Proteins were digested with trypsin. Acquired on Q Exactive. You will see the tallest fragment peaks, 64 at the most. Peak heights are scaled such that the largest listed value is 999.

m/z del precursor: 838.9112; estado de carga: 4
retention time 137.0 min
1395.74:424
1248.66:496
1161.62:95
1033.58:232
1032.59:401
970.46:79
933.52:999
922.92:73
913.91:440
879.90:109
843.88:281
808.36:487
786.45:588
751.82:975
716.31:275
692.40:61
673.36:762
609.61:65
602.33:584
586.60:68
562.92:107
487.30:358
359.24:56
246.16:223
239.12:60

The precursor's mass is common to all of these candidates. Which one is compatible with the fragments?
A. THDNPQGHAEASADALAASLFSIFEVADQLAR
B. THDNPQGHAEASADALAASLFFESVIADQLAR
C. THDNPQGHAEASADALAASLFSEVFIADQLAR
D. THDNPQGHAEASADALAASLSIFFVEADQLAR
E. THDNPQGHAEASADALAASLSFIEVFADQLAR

Chosen: C (THDNPQGHAEASADALAASLFSEVFIADQLAR). b and y ion matches: 16 for A, 16 for B, 19 for C, 14 for D and 15 for E.

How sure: 99%
Identified fragments: 933.52 is y8, 751.82 is b15^2, 673.36 is y6, 786.45 is y7, 602.33 is y5, 1248.66 is y11, 808.36 is b16^2, 913.91 is b19-18^2, 1395.74 is y12, 1032.59 is y9, 487.30 is y4, 843.88 is b17^2, 716.31 is b14^2, 246.16 is y2, 562.92 is b17^3, 1161.62 is y10, 970.46 is b20-18^2, 922.92 is b19^2, 586.60 is b18^3, 239.12 is b2, 359.24 is y3